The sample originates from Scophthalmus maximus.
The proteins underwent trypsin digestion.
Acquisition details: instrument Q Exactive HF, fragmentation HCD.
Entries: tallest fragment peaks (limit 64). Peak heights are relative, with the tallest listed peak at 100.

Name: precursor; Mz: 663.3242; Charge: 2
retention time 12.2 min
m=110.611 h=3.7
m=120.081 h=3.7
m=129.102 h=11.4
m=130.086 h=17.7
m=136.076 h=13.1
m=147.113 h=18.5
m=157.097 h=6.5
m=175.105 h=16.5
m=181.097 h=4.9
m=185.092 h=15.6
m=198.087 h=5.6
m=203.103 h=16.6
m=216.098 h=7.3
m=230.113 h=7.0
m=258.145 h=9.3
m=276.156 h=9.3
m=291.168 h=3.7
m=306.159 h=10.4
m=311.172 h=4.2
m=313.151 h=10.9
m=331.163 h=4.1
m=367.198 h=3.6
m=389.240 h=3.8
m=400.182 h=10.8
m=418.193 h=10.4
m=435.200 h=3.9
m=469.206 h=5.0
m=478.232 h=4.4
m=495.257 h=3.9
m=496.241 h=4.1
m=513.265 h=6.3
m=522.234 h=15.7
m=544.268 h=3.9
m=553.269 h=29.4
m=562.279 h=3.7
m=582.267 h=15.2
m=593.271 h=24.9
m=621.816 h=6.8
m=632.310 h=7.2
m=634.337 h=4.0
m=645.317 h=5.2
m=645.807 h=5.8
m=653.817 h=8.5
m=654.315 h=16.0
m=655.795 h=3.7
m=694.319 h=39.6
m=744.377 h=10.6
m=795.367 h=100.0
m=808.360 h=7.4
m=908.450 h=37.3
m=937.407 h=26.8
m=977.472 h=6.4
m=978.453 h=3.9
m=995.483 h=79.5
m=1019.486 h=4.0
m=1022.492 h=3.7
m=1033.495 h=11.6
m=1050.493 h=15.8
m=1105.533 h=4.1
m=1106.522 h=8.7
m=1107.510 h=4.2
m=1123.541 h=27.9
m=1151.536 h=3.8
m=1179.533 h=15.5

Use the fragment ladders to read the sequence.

The precursor's neutral mass is 1324.634 Da, given m/z 663.3242 and charge 2+.

y series, read from the C-terminus, starting from water plus a proton (19.018):
y2 306.159: +287.141 = a gap that may be M + R, or T + W (this step gives no order)
y3 435.200: +129.041 = E
y4 522.234: +87.034 = S
y5 593.271: +71.037 = A
y6 694.319: +101.048 = T
y7 795.367: +101.048 = T
y8 908.450: +113.083 = L/I
y9 995.483: +87.033 = S
y10 1123.541: +128.058 = Q
Whole peptide (MH+) minus the last y ion: 202.10 = perhaps T + T

b ions read from the N-terminal end; the starting point is a proton (1.007):
b2 203.103: +202.096 = a gap that may be A + M, or T + T (this step gives no order)
b3 331.163: +128.060 = Q
b4 418.193: +87.030 = S

Together the steps give <gap 202.096>QSLTTASE<gap 287.141>, with each open stretch written as its mass. Each L may be isoleucine.

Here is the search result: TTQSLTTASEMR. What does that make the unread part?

Gap 202.096 -> TT (202.095)
Gap 287.141 -> MR (287.142)
Whole peptide: calculated 1324.629 Da, measured 1324.634.

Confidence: almost certain
Fragment assignments: y2 = 306.159, y3 = 435.200, y4 = 522.234, y5 = 593.271, y6 = 694.319, y7 = 795.367, y8 = 908.450, y9 = 995.483, y10 = 1123.541, y10^2+ = 562.279, b2 = 203.103, b3 = 331.163, b4 = 418.193, y9-H2O = 977.472, y9-NH3 = 978.453, y10-H2O = 1105.533, y10-NH3 = 1106.522, y10-H2O^2+ = 553.269, b2-H2O = 185.092, b3-H2O = 313.151, b4-H2O = 400.182, b5-H2O = 513.265, precursor-H2O^2+ = 654.315, QS-H2O internal = 198.087, QS internal = 216.098, TQ internal = 230.113